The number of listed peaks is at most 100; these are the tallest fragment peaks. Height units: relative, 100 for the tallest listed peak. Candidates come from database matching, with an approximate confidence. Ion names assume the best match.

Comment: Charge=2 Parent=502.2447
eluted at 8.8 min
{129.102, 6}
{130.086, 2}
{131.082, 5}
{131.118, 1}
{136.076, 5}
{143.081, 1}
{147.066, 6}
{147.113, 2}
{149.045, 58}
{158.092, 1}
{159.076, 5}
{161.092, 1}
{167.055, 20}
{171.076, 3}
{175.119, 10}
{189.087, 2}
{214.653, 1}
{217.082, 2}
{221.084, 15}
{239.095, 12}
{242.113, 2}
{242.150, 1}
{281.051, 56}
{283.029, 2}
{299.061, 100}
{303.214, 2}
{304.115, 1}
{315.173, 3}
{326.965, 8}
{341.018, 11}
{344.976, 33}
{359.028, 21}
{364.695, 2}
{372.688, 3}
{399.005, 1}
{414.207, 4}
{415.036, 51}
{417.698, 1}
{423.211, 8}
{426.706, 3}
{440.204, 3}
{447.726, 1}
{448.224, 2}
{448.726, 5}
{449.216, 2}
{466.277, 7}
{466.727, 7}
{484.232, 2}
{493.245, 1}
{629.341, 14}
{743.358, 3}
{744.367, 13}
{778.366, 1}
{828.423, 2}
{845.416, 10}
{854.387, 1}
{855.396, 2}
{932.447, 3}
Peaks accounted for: y1 +R (175.119), y2 +K (303.214), y3 +Y (466.277), y4 +Y (629.341), y4++ (315.173), y5 +D (744.367), y5++ (372.688), y6 +T (845.416), y6++ (423.211), y7 +S (932.447), y7++ (466.727), b2 +AS (159.076), y1-NH3 (158.092), y6-H2O++ (414.207), b3-H2O (242.113), a2 (131.082), parent-H2O++ (493.245), Imm-Y (136.076)
Proposed peptide: ASTDYYKR 0.99
Modified residues: none
Error: -2.2 ppm
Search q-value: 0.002
Protein's organism: Mus musculus
Measured neutral mass: 1002.475 Da
Stretches of unproven order: none

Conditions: The sample comes from Mus musculus. The sample: material: bone marrow-derived macrophages; genotype: Asc knockout; treatment: LPS plus ATP; dose: LPS 500 ng/mL, ATP 5 mM; extract: anti-ASC immunoprecipitation. The peptides result from digestion with trypsin. Fragmentation: HCD; instrument: Q Exactive HF.